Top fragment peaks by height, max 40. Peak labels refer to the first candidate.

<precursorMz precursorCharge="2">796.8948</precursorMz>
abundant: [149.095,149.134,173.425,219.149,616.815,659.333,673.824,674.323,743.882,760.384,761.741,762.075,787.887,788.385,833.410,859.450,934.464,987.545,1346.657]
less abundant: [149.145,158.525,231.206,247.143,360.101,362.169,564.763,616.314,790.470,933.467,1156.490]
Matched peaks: no assignments
Possible sequences: none found
Neutral mass: 1591.775 Da

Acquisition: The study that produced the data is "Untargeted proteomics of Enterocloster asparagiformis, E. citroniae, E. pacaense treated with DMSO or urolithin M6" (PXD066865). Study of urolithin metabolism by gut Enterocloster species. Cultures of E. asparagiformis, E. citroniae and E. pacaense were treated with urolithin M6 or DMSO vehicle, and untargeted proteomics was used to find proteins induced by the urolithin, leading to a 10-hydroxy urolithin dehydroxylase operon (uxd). Sample conditions: material: cell lysate; treatment: vehicle (DMSO); time: 4 h. enzyme=trypsin. The measurements were made on Orbitrap Fusion.